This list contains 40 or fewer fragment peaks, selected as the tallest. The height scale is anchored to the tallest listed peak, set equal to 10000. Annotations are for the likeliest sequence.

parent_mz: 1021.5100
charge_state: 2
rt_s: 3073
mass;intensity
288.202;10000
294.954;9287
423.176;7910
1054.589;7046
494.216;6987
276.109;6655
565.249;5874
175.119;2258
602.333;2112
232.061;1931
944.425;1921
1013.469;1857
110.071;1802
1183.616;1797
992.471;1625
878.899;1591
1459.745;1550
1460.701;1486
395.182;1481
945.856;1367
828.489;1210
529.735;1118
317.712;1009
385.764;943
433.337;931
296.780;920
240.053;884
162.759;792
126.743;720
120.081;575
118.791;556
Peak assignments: 175.119 is y1, 288.202 is y2, 602.333 is y5, 828.489 is y7, 1054.589 is y9, 1183.616 is y10, 1459.745 is y12, 276.109 is b3-H2O, 423.176 is b4-H2O, 494.216 is b5-H2O, 565.249 is b6-H2O, 110.071 is immonium H, 120.081 is immonium F
Peptide call: [+42.0106]-GGHFAAFEEPELLAQDIR
How sure: 90%
Also possible: nothing close
Modified residues: acetylation on the N-terminus
Mass error: +7.3 ppm
Intensity explained: 65%
Species: Homo sapiens
Precursor neutral mass: 2041.005 Da

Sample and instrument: The sample is from Homo sapiens. Proteolysis was carried out with trypsin. The peptide ions were fragmented by HCD.